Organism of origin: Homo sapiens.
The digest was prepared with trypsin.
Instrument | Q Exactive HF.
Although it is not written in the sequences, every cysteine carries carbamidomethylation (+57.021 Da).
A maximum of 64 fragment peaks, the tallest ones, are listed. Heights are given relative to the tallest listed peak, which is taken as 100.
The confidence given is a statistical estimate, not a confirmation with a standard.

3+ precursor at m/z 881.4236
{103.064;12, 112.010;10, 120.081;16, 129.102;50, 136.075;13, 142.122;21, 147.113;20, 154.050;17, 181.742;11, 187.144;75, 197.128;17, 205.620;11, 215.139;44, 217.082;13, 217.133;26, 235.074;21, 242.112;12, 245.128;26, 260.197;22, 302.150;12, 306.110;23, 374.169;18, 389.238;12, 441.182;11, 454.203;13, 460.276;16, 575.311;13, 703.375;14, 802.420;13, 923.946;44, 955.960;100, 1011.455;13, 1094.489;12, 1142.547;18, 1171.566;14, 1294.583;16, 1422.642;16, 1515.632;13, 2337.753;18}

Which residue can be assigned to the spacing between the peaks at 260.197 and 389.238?
Observed 129.041, residue mass 129.043, matched to glutamate (E).

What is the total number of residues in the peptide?
A total of 23 residues.

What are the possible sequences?
1) ITSGPFEPDLYKSEM[Oxidation]EVQDAELK (confidence 99%)

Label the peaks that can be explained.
{"120.081": "F immonium", "129.102": "y1-H2O", "136.075": "Y immonium", "147.113": "y1", "187.144": "a2", "197.128": "b2-H2O", "215.139": "b2", "217.082": "int SE", "217.133": "int PF-CO", "242.112": "int SGP", "245.128": "int PF", "260.197": "y2", "302.150": "int GPF", "374.169": "int PFE", "389.238": "y3", "460.276": "y4", "575.311": "y5", "703.375": "y6", "802.420": "y7", "955.960": "y16²⁺", "1011.455": "y17-H2O²⁺", "1142.547": "y19²⁺", "1294.583": "y11"}

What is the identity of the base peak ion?
m/z: 955.960 | Ion: y16²⁺ | Description: the last 16 residues (PDLYKSEMEVQDAELK), charge 2+

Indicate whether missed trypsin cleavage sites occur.
1: after K12.

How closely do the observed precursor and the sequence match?
Against the calculated m/z of 881.4229, the error is +0.8 ppm.

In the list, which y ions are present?
y1, y2, y3, y4, y5, y6, y7, y11, y16 and y19.